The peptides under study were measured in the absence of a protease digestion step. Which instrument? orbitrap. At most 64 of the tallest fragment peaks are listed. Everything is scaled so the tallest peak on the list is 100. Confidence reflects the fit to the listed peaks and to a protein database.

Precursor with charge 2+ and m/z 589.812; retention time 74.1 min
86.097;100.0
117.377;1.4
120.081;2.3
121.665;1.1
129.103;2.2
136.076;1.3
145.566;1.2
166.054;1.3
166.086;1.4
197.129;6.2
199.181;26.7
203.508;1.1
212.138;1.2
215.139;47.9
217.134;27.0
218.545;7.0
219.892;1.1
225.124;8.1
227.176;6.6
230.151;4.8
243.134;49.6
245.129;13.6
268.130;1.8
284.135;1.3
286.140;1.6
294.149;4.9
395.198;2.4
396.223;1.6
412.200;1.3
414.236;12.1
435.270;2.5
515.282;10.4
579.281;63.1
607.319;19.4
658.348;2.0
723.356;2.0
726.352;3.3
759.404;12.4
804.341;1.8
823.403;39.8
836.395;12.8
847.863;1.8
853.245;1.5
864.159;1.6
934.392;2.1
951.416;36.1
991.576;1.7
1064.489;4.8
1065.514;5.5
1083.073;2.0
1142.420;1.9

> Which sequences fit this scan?
EIIPFPSTKM(ox)
Confidence: near certain

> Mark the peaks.
86.097 L/I immonium
120.081 F immonium
166.054 y1
199.181 int. II-CO
215.139 a2
217.134 int. PF-CO
225.124 b2-H2O
227.176 int. II
230.151 y2-CH4SO
243.134 b2
245.129 int. PF
268.130 int. PST-H2O
286.140 int. PST
294.149 y2
395.198 y3
414.236 int. PSTK
515.282 y5-CH4SO
579.281 y5
726.352 y6
759.404 y7-CH4SO
823.403 y7

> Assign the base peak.
m/z 86.097 is L/I immonium: the immonium ion of leucine or isoleucine.

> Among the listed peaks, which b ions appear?
b2.

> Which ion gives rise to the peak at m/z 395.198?
The m/z 395.198 peak is y3, meaning the last 3 residues (TKM), charge 1+.